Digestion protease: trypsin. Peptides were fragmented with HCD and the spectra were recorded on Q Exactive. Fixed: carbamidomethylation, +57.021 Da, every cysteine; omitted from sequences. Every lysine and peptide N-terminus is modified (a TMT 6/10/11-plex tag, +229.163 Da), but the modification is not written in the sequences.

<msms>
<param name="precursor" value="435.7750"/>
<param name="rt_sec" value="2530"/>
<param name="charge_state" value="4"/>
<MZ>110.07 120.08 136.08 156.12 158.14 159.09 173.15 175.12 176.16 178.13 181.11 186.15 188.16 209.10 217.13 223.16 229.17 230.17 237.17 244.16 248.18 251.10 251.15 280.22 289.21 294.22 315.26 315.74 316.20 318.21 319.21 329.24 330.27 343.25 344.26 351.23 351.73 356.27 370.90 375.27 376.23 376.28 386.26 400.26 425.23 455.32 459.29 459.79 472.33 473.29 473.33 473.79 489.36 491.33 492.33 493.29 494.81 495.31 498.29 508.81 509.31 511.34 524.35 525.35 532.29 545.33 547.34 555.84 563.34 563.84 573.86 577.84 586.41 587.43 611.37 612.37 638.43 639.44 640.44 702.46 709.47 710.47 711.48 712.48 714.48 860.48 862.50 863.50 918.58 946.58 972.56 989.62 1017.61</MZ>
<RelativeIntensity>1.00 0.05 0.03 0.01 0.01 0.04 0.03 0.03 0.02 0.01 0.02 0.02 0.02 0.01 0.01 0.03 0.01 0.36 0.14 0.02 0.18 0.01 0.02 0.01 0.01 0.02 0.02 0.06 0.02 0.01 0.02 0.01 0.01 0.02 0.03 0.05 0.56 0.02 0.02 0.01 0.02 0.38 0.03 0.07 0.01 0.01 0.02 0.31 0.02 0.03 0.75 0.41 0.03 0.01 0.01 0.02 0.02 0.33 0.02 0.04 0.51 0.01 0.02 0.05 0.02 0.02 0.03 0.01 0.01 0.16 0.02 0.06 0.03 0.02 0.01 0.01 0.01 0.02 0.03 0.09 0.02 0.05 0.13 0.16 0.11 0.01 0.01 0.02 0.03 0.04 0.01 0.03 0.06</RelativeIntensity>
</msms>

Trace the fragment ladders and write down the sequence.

The precursor ion (m/z 435.7750, charge 4+) has a neutral mass of 1739.071 Da.

y ions: C-terminus first, starting mass water plus a proton (19.018):
y1 376.28: +357.26 = K(+229.16)
y2 473.33: +97.05 = P
y3 586.41: +113.08 = L/I
From the last y ion to the whole peptide (MH+): 1153.67 = a gap of unknown composition

b fragments, read from the N-terminus, starting with one proton (1.007):
b1 587.43: +586.42 = K(+229.16) with the terminal +229.16
b2 702.46: +115.03 = D
b4 946.58: +244.12 = a gap that may be F + P, or L/I + M (this step gives no order)
b5 1017.61: +71.03 = A

b 1017.61 plus y 586.41 differs from the neutral mass plus two protons by 137.07 = H

That gives KD[244.12 Da]AHLPK; these steps do not settle the rest. L is written for L/I.

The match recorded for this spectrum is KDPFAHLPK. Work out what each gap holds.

- PF: calculated 244.121, observed 244.12
The peptide's calculated mass is 1739.070 Da.

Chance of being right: 99%
Ion assignments: immonium H = 110.07, immonium F = 120.08, int AH-CO = 181.11, int AH = 209.10, int HL-CO = 223.16, intact tag = 230.17, y(2)++ = 237.17, int HL = 251.15, b(1)++ = 294.22, b(2)++ = 351.73, y(1) = 376.28, b(3)++ = 400.26, y(2)-H2O = 455.32, y(2) = 473.33, b(4)++ = 473.79, b(5)++ = 509.31, b(6)++ = 577.84, y(3) = 586.41, b(1) = 587.43, b(2) = 702.46, a(4) = 918.58, b(4) = 946.58, a(5) = 989.62, b(5) = 1017.61